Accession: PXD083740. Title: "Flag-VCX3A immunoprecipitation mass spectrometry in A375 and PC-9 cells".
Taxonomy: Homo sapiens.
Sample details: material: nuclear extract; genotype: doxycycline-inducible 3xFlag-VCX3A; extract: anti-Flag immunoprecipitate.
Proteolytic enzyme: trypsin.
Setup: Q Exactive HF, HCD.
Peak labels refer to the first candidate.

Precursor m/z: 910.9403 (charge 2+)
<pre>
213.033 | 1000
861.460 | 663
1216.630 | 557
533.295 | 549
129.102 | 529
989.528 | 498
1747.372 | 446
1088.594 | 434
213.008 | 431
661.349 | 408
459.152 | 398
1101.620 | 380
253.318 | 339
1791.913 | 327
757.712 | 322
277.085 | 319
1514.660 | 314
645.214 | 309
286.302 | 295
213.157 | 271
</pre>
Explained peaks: y5 (533.295), y6 (661.349), y8 (861.460), y9 (989.528), y10 (1088.594), y12 (1216.630), y1-H2O (129.102), b4-NH3 (459.152), b6-NH3 (645.214), int EM[+15.9949] (277.085)
Proposed peptide: QAEM[+15.9949]EGAVQSIQGELSK (90%)
Molecular formula: C74H125N21O30S
Calculated monoisotopic mass: 1819.8622 Da
Mass error: +2.1 ppm
Explained intensity: 53%
Cleavages seen: 6 of 16
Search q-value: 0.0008
Organism: Homo sapiens
Precursor neutral mass: 1819.866 Da